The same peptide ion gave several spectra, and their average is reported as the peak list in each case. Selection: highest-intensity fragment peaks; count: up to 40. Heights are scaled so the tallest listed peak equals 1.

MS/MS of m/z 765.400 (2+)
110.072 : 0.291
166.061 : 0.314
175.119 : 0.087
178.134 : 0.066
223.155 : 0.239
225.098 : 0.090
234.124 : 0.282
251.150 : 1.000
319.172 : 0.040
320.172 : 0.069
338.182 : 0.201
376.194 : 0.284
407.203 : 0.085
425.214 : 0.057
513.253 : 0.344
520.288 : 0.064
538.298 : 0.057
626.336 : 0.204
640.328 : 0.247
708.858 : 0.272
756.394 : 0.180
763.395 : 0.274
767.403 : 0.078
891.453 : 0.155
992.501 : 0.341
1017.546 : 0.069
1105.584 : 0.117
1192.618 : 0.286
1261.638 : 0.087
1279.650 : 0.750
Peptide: LHSSLTQHLHGGSR
Match confidence: 99%
Competing matches: none
Modified residues: none; Chemical formula: C64H104N24O20; Stretches of unproven order: G12-S13
Fragment matches: b2 at 251.150, y12 at 1279.650, y5 at 513.253, y9 at 992.501, immonium H at 110.072, y11 at 1192.618, y4 at 376.194, y7 at 763.395, y13²⁺ at 708.858, y12²⁺ at 640.328, a2 at 223.155, y6 at 626.336, b3 at 338.182, precursor-H2O²⁺ at 756.394, y8 at 891.453, y10 at 1105.584, int. HS at 225.098, y1 at 175.119, y12-H2O at 1261.638, b4-H2O at 407.203, b7 at 767.403, b9 at 1017.546, b3-H2O at 320.172, b5-H2O at 520.288, b5 at 538.298, b4 at 425.214, y3 at 319.172

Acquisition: Species: Escherichia coli. Fragmentation used: HCD.